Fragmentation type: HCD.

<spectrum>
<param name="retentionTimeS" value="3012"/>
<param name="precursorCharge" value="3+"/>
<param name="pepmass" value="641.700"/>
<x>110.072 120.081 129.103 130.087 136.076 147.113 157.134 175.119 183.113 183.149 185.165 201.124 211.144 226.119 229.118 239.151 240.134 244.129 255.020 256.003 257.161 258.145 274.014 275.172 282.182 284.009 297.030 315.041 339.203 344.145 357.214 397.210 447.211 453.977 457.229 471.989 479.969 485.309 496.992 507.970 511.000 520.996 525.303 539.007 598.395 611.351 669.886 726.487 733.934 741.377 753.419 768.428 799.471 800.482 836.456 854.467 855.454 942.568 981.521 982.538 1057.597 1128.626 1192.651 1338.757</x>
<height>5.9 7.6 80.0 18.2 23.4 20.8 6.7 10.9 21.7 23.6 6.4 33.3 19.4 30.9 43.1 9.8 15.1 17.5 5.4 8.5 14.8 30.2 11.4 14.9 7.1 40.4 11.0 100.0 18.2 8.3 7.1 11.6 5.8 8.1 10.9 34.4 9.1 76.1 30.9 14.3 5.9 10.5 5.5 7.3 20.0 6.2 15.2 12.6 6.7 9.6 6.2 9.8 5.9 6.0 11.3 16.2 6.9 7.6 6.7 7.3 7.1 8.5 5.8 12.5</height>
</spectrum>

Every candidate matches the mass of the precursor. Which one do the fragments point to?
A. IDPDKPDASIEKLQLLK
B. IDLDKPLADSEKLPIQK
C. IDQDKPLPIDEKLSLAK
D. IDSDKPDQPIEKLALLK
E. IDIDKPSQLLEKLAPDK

Select B (IDLDKPLADSEKLPIQK). b and y ions that find a matching peak: 3 for A, 15 for B, 3 for C, 2 for D and 6 for E.

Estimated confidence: confident, 99%
Fragment assignments: {"129.103": "y1-H2O", "130.087": "y1-NH3", "147.113": "y1", "201.124": "a2", "229.118": "b2", "257.161": "y2-H2O", "258.145": "y2-NH3", "275.172": "y2", "282.182": "internal PLA", "339.203": "internal PIQ", "344.145": "internal DLD", "357.214": "internal LDK", "397.210": "internal PLAD", "457.229": "b4", "485.309": "y4", "598.395": "y5", "669.886": "y12²⁺", "726.487": "y6", "733.934": "y13²⁺", "768.428": "b14²⁺", "942.568": "y8", "981.521": "b9", "1057.597": "y9", "1128.626": "y10", "1338.757": "y12"}